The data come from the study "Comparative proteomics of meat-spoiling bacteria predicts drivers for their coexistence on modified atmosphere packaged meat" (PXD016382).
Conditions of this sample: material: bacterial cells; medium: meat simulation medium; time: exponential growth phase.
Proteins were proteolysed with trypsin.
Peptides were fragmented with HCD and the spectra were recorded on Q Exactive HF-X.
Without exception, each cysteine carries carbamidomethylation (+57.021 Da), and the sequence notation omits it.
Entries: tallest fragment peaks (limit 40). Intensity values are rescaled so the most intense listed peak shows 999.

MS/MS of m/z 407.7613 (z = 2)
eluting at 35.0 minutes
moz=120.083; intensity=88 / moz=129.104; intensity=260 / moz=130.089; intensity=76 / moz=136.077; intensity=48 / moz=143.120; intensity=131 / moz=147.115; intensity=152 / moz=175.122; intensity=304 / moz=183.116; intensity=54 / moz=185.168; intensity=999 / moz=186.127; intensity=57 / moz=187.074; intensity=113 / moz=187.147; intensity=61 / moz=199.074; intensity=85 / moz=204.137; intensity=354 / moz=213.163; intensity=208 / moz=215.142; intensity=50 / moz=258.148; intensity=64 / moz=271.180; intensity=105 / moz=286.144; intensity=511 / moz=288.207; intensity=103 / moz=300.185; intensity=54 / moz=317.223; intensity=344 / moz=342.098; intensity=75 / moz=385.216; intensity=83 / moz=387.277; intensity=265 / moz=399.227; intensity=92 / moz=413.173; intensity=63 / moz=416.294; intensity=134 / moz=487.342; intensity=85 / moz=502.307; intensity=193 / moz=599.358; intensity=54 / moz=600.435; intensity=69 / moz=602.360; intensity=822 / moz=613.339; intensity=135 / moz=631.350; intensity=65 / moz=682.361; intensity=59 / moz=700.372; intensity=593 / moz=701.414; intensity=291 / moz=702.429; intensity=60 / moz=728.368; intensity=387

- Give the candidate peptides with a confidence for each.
  IVGEVIGK, probability 0.99

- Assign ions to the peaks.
  185.168 a_2
602.360 y_6
286.144 internal VGE
204.137 y_2
317.223 y_3
129.104 y_1-18
213.163 b_2
147.115 y_1
416.294 y_4
187.074 internal GE
399.227 b_4
385.216 internal VGEV
130.089 y_1-17
186.127 y_2-18

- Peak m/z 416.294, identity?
  Ion: y_4. m/z: 416.294. Corresponds to the last 4 residues (VIGK), charge 1+.

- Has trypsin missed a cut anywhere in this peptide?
  No, none.